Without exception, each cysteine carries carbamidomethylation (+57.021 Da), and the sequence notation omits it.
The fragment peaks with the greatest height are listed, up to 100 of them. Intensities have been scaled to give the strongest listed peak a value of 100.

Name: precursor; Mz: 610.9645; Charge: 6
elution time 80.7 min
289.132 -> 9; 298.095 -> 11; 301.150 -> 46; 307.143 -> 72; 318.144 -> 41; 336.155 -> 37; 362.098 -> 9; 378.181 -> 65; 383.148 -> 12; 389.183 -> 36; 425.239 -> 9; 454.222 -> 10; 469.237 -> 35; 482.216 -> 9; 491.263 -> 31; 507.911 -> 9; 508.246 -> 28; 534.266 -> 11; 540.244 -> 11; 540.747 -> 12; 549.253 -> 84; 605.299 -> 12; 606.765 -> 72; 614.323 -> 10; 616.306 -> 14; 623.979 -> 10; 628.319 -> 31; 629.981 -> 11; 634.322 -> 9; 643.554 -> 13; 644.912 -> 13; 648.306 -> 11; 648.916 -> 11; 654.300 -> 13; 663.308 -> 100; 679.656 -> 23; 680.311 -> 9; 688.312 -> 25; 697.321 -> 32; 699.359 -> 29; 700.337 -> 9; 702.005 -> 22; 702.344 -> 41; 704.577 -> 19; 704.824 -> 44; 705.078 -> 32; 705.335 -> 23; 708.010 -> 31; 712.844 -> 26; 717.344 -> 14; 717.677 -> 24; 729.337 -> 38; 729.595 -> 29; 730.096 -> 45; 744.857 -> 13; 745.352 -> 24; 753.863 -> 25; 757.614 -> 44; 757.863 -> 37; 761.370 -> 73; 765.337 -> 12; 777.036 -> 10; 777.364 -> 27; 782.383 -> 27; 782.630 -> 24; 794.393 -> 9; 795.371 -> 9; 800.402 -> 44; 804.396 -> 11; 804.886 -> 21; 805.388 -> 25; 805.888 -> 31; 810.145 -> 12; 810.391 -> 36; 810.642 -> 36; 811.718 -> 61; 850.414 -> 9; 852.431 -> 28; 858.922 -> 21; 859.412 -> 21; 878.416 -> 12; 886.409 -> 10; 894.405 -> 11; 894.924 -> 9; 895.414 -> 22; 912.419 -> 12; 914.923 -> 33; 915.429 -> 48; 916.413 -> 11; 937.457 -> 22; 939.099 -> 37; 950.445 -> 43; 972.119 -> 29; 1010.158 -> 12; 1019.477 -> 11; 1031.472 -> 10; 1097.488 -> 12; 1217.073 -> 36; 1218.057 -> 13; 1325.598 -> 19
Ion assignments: y2 = 307.143 | y3 = 378.181 | y4 = 491.263 | y5 = 628.319 | y6 = 699.359 | y7 = 800.402 | y8 = 937.457 | y8++ = 469.237 | y9 = 1097.488 | y9++ = 549.253 | y10++ = 606.765 | y11 = 1325.598 | y11++ = 663.308 | y12++ = 712.844 | y13++ = 761.370 | y13+++ = 507.911 | y14++ = 804.886 | y15++ = 886.409 | y16++ = 914.923 | y17++ = 950.445 | y18+++ = 679.656 | y19+++ = 717.344 | y22++ = 1217.073 | y22+++ = 811.718 | y24+++ = 895.414 | y25+++ = 939.099 | y26+++ = 972.119 | b3 = 336.155 | b6 = 634.322 | y2-H2O = 289.132 | y7-H2O = 782.383 | y9-H2O++ = 540.244 | y9-NH3++ = 540.747 | y11-H2O++ = 654.300 | b3-H2O = 318.144 | b4-H2O = 389.183 | b6-H2O = 616.306 | b15-NH3++ = 804.396 | internal CH = 298.095 | internal TAQ = 301.150 | internal MNH = 383.148 | internal PVLD = 425.239 | internal VMNH = 482.216 | internal PGEIH = 534.266 | internal PGEIHA = 605.299 | y19+++ isotope = 717.677 | y14++ isotope = 805.388 | y14++ 2nd isotope = 805.888 | y16++ isotope = 915.429
Interpretation: SFTAQVIVMNHPGEIHAGYSPVLDCHTAHIACK
Confidence in the match: 99%
Modifications: only the fixed ones
Chemical formula: C160H246N46O47S3
Mass error: -0.1 ppm
Bonds covered: 24 of 32
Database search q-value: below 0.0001
Measured neutral mass: 3659.743 Da
Order not shown by the fragments: S1-T3, A4-V6, N10-H11, P12-E14, C32-K33

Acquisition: Source organism: Nematostella vectensis. Digest: trypsin. Instrument used: Q Exactive. Fragmentation used: HCD.